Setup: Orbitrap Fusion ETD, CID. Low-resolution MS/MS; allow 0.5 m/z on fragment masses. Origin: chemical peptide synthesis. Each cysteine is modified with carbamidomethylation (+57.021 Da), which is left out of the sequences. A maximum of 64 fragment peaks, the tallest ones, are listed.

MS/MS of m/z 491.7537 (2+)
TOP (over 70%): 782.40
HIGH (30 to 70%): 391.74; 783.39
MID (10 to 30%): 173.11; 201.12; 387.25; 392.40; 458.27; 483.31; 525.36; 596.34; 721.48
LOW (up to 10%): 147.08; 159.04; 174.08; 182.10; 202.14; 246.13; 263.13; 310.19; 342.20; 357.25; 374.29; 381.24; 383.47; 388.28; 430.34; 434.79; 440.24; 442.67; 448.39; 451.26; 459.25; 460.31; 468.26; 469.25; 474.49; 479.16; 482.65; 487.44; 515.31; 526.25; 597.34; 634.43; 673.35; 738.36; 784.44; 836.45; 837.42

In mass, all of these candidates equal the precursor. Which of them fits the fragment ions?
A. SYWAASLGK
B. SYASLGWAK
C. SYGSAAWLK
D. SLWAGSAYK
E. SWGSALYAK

The answer is D, SLWAGSAYK. b and y ions that find a matching peak: 4 for A, 3 for B, 3 for C, 16 for D and 4 for E.

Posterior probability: 0.99
Identified fragments: 159.04: immonium W, 173.11: a2, 201.12: b2, 263.13: y5^2, 387.25: b3, 388.28: b3+i, 391.74: y7^2, 458.27: b4, 459.25: b4+i, 515.31: b5, 525.36: y5, 526.25: y5+i, 596.34: y6, 597.34: y6+i, 782.40: y7, 783.39: y7+i, 836.45: b8